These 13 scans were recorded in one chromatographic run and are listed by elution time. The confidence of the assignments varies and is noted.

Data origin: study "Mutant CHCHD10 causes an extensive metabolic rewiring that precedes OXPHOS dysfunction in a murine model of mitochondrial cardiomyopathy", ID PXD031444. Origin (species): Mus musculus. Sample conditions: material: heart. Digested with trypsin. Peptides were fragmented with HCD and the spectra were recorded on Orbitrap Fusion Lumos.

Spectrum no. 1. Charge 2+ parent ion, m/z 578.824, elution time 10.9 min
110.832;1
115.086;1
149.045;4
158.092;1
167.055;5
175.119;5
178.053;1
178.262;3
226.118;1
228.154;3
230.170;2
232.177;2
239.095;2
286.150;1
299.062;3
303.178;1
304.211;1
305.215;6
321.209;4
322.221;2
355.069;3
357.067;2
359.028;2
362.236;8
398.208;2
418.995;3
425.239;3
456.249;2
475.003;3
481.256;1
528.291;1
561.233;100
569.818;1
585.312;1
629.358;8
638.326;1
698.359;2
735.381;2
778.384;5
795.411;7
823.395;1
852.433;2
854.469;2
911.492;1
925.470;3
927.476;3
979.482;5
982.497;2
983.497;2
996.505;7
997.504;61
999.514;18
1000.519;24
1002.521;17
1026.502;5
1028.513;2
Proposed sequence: (tmtpro)-GPP(ox)GPQGAR [0.40]
Annotation:
629.36: b4+
362.24: b1+
795.41: y8+
305.22: intact tag
778.38: y8-NH3+
175.12: y1+
698.36: y7+
854.47: b6+
398.21: y8++
528.29: y5+
911.49: b7+
286.15: y3-NH3+
158.09: y1-NH3+
585.31: y6+
303.18: y3+
569.82: precursor-H2O++

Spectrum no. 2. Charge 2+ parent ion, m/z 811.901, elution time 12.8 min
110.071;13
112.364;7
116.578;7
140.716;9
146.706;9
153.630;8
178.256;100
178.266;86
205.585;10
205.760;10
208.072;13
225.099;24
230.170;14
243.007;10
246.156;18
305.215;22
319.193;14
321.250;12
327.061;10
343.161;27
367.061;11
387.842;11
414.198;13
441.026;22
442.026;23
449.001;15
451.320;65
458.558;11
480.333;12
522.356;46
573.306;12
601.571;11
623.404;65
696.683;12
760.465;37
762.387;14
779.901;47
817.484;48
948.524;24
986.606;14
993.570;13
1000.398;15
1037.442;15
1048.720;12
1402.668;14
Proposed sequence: INDAM(ox)NMGHTAK(tmtpro) [0.95]
Monoisotopic mass: 1621.7877 Da; Bonds covered: 8 of 11
Annotation:
623.40: y3+
451.32: y1+
817.48: y5+
779.90: precursor-CH4SO++
522.36: y2+
760.47: y4+
343.16: b3+
948.52: y6+
305.22: intact tag
1037.44: b10-CH4SO+
1000.40: b9+
414.20: b4+
110.07: Imm-H

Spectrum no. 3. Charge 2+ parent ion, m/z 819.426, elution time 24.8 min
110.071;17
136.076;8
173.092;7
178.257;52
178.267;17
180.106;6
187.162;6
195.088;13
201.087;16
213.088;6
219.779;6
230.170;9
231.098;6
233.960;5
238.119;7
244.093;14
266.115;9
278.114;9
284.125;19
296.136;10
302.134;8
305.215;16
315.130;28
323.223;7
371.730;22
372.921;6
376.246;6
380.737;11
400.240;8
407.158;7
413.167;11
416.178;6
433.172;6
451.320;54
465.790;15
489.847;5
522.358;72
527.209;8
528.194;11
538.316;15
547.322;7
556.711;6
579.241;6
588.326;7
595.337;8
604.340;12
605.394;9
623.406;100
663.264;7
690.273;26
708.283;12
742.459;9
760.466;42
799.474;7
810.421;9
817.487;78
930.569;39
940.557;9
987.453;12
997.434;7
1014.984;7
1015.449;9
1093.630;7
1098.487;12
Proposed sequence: ETAENYLGHTAK(tmtpro) [0.99]
Monoisotopic mass: 1636.8381 Da; Bonds covered: 10 of 11
Annotation:
623.41: y3+
817.49: y5+
522.36: y2+
451.32: y1+
760.47: y4+
930.57: y6+
315.13: AEN internal
690.27: b6-H2O+
284.13: b3-H2O+
110.07: Imm-H
201.09: AE internal
305.22: intact tag
538.32: y7-H2O++
465.79: y6++
244.09: EN internal
195.09: GH internal
1098.49: b10-H2O+
604.34: y8++
987.45: a9+
708.28: b6+
528.19: b5-NH3+
413.17: b4-H2O+
296.14: GHT internal
742.46: y4-H2O+
605.39: y3-H2O+
810.42: precursor-H2O++
1015.45: b9+
278.11: NY internal
136.08: Imm-Y
302.13: b3+
595.34: y8-H2O++
527.21: b5-H2O+
1093.63: y7+
407.16: ENY internal
997.43: b9-H2O+
799.47: y5-H2O+
547.32: y7++
173.09: TA internal
416.18: TAEN internal
213.09: b2-H2O+
231.10: b2+

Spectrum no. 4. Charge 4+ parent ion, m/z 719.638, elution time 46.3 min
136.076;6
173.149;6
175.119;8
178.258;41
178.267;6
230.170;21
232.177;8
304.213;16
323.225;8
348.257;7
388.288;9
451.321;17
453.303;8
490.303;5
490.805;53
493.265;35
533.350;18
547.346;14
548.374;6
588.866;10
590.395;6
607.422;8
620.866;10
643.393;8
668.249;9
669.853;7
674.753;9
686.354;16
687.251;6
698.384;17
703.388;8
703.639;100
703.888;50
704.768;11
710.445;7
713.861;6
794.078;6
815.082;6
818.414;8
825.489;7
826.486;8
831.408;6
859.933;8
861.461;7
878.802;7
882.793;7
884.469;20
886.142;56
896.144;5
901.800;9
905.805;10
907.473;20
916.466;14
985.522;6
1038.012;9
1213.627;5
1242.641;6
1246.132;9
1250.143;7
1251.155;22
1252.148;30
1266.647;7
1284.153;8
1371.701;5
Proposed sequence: (tmtpro)-K(tmtpro)GADIM(ox)YTGTLDC(cam)W(diox)RK(tmtpro) [0.90]
Monoisotopic mass: 2874.5190 Da; Bonds covered: 9 of 15
Annotation:
703.64: precursor-CH4SO++++
490.81: b4++
703.89: precursor-CH4SO++++ iso1
493.27: y4++
451.32: y1+
686.35: y8++
304.21: y2++
547.35: b5++
620.87: b6++
607.42: y2+
818.41: y10++
825.49: y3+
136.08: Imm-Y
985.52: y4+
590.40: y2-NH3+
1213.63: y6+
1371.70: y8+

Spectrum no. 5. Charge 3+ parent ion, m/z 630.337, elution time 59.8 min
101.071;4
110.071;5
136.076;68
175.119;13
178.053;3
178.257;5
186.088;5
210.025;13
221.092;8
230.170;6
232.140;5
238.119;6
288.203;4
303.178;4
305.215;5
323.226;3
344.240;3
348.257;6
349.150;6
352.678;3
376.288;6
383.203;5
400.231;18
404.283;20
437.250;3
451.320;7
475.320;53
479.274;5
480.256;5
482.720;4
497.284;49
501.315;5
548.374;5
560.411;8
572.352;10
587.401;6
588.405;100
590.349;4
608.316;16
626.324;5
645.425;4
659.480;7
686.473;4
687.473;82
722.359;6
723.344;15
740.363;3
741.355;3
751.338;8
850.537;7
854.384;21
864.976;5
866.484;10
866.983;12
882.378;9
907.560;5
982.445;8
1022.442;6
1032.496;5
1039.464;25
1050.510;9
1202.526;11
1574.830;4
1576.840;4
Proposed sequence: (tmtpro)-VALVYGQMN(-nh3)EPPGAR [0.50] / (tmtpro)-VALVYGQ(-nh3)MNEPPGAR [0.20]
Annotation for the first candidate:
588.41: b3+
687.47: b4+
136.08: Imm-Y
475.32: b2+
497.28: y5+
1039.46: y10+
854.38: y8+
404.28: b1+
400.23: y4+
608.32: y6-H2O+
723.34: y7+
175.12: y1+
1202.53: y11+
982.45: y9+
221.09: YG internal
560.41: a3+
659.48: a4+
850.54: b5+
1022.44: y10-NH3+
376.29: a1+
349.15: YGQ internal
186.09: GQ internal
626.32: y6+
305.22: intact tag
480.26: y5-NH3+
383.20: y4-NH3+
907.56: b6+
482.72: y9-H2O++
101.07: Imm-Q
303.18: y3+

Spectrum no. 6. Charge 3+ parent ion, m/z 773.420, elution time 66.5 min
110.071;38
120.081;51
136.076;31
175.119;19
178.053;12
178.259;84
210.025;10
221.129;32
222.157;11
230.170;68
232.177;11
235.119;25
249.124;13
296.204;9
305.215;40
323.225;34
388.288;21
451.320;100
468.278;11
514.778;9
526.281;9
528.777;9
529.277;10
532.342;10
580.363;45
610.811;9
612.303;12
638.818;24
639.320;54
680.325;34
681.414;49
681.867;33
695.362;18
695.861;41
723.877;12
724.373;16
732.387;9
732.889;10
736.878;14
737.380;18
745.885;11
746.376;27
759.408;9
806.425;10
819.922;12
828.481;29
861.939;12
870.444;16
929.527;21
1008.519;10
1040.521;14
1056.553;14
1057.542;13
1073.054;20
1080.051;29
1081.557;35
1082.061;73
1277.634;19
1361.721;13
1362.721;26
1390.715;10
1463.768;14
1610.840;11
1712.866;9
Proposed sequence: (tmtpro)-YRW(ox)TEYGLTFTEK(tmtpro) [0.70]
Annotation:
451.32: y1+
120.08: Imm-F
681.41: y3+
580.36: y2+
305.22: intact tag
136.08: Imm-Y
828.48: y4+
638.82: b7++
929.53: y5+
737.38: b9-H2O++ iso1
695.36: b8++
736.88: b9-H2O++
1056.55: b5+
745.89: b9++
468.28: b1+
529.28: b5++ iso1
528.78: b5++

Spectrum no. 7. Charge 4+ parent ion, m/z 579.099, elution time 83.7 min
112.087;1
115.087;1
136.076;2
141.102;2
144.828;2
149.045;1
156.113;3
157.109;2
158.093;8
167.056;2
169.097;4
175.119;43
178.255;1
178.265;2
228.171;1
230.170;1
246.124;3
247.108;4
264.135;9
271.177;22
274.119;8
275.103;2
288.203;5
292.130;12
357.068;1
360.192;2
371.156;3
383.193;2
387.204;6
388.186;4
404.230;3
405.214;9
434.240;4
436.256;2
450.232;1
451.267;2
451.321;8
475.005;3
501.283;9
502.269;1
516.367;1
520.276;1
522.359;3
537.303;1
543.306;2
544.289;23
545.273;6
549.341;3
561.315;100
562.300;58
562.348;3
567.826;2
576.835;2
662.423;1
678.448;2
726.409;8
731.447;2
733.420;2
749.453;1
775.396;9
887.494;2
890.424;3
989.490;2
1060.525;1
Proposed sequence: (tmtpro)-KLEVYQSIADLAVGAK(tmtpro) [0.40] / K(tmtpro)LEVYQSIADLAVGAK(tmtpro) [0.05]
Annotation for the first candidate:
726.41: b10++
451.32: y1+
562.35: y3-NH3+
522.36: y2+
678.45: y4+
567.83: b7-H2O++
136.08: Imm-Y
576.84: b7++

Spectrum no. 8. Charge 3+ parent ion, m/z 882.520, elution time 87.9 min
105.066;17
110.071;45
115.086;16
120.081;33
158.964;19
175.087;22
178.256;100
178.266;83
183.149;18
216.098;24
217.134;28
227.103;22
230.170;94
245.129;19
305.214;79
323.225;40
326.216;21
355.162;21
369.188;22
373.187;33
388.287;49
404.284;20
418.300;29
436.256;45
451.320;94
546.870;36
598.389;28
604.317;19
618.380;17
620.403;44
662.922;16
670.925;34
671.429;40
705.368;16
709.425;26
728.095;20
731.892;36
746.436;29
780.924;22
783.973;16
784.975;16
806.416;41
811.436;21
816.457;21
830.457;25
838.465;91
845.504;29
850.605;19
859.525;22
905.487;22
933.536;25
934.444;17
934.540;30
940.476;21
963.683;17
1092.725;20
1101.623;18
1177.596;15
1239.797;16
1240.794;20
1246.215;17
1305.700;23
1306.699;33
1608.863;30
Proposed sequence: (tmtpro)-IK(tmtpro)IEFTPEQIEE(-h2o)FK(tmtpro) [0.75] / (tmtpro)-IK(tmtpro)IEFTPEQIE(-h2o)EFK(tmtpro) [0.15]
Annotation for the first candidate:
451.32: y1+
838.47: y4+
305.21: intact tag
620.40: b5++
671.43: b6++ iso1
546.87: b4++
670.93: b6++
1306.70: y8+ iso1
120.08: Imm-F
418.30: b1+
598.39: y2+
709.43: y3+
933.54: y5-H2O+
1305.70: y8+
355.16: PEQ internal
1240.79: b5+ iso1
1092.73: b4+
850.61: b2+
963.68: b3+
783.97: b8++
1239.80: b5+

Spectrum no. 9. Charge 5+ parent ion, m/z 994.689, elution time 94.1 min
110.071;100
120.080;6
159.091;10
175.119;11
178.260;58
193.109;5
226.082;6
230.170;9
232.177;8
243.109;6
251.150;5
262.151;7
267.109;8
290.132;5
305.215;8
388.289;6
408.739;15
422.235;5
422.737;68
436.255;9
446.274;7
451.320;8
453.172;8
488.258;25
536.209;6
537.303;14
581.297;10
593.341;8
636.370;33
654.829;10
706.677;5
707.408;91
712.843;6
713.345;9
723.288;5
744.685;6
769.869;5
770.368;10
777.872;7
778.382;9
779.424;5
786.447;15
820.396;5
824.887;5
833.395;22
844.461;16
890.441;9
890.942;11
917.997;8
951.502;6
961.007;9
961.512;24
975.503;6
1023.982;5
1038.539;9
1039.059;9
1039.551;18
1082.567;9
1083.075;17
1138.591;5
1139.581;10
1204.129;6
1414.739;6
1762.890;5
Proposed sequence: (tmtpro)-MTVAHMWFDNQIHEADTTENQSGVSFDK(tmtpro)TSATWFALSR at M+2 [0.85] / (tmtpro)-MTVAHMWFDNQIHEADTTEN(deam)QSGVSFDK(tmtpro)TSATWFALSR at M+1 [0.10]
Monoisotopic mass: 4966.3940 Da; Bonds covered: 21 of 37
Annotation for the first candidate:
110.07: Imm-H
707.41: b4+
422.74: b5++
636.37: b3+
488.26: b6++
961.51: y14++ iso1
833.40: b11++
1039.55: y9+ iso1
1083.08: y17++ iso1
844.46: b5+
786.45: y11++
537.30: b2+
175.12: y1+
159.09: Imm-W
654.83: b8++
581.30: b7++
1139.58: y10+
1039.06: y16++
961.01: y14++
436.26: b1+
1038.54: y9+
1082.57: y17++
267.11: HE internal
305.22: intact tag
453.17: HEAD internal
593.34: y5+
446.27: y4+
262.15: y2+
951.50: y8+
975.50: b6+
120.08: Imm-F
243.11: NQ internal
779.42: y6+
251.15: IH internal
824.89: b11-NH3++

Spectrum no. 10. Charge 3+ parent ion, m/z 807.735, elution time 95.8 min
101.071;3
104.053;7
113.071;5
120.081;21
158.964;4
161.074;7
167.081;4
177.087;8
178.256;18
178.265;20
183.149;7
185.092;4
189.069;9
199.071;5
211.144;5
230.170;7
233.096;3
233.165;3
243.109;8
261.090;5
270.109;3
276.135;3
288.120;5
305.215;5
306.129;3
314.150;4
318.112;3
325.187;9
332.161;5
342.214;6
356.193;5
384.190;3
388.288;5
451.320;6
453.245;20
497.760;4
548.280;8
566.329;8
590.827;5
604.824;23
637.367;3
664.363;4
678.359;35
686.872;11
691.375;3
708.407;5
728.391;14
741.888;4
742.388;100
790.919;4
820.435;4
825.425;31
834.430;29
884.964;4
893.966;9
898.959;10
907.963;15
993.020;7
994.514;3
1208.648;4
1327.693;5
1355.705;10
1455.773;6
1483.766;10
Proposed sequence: (tmtpro)-FRC(cam)PETLFQPSFIGMESA [0.99]
Monoisotopic mass: 2420.1829 Da; Bonds covered: 11 of 17; Cleavage: one end was not made by the enzyme
Annotation:
742.39: b9++
678.36: b8++
825.43: b11-H2O++
834.43: b11++
604.82: b7++
120.08: Imm-F
907.96: b12++
1355.71: b8+
898.96: b12-H2O++
1483.77: b9+
189.07: GM internal
548.28: b6++
177.09: y2+
993.02: b14++
161.07: GM-CO internal
104.05: Imm-M
1455.77: a9+
305.22: intact tag
261.09: ME internal
288.12: y3-H2O+
332.16: PSF internal
314.15: PSF-H2O internal
497.76: b5++
185.09: PS internal
790.92: b10++
167.08: PS-H2O internal
1208.65: b7+
994.51: b5+
101.07: Imm-Q
318.11: GME internal
306.13: y3+
276.14: FQ internal
233.10: ME-CO internal

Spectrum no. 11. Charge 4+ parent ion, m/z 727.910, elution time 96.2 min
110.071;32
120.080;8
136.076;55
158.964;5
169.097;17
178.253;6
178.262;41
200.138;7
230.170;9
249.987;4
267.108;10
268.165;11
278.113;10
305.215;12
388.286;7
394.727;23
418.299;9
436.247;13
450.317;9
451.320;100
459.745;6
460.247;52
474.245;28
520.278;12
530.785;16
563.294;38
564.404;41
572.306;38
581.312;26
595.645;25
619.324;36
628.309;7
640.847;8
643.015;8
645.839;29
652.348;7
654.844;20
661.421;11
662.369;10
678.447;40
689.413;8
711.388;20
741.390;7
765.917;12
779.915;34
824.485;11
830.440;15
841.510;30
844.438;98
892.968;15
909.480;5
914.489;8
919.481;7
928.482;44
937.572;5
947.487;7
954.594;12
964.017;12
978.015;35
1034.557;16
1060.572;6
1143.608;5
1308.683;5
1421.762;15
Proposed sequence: (tmtpro)-QARDERTFHIFYYLLAGAK(tmtpro) at M+1 [0.50]
Annotation:
451.32: y1+
844.44: b11-H2O++
136.08: Imm-Y
572.31: b7-H2O++
779.92: b10++
110.07: Imm-H
645.84: b8-H2O++
581.31: b7++
654.84: b8++
530.79: b6++
520.28: b10+++
120.08: Imm-F
1060.57: b6+
1308.68: b8+
1143.61: b7-H2O+

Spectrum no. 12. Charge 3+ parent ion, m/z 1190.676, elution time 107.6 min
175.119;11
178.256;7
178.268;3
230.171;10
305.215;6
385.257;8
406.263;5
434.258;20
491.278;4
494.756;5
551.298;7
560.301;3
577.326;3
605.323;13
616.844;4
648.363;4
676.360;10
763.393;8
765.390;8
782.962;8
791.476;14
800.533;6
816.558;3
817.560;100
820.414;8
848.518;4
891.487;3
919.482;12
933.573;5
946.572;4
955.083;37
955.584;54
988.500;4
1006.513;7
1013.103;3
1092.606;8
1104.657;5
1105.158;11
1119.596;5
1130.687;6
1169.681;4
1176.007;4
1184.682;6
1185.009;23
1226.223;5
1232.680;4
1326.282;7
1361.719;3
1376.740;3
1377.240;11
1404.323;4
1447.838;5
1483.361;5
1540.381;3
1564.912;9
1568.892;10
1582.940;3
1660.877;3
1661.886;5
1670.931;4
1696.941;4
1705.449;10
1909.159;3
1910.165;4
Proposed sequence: not identified

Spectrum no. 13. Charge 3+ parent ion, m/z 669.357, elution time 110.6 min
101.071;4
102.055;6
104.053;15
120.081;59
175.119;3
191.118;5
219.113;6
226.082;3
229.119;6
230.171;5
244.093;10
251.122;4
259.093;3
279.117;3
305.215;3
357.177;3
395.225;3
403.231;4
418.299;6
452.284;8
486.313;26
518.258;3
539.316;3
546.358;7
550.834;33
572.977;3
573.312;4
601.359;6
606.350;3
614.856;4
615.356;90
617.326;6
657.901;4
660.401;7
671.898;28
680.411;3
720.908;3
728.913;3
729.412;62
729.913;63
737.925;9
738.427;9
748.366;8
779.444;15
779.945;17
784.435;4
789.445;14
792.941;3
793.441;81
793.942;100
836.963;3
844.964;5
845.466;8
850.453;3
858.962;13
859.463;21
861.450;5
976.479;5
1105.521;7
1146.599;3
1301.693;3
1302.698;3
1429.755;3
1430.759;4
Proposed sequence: (tmtpro)-LQNEDVQRAAC(cam)GALR at M+1 [0.50] / (tmtpro)-LQNEDVQ(deam)RAAC(cam)GALR [0.10]
Annotation for the first candidate:
789.45: b4+
546.36: b2+
660.40: b3+
418.30: b1+
102.06: Imm-E
101.07: Imm-Q
305.22: intact tag
175.12: y1+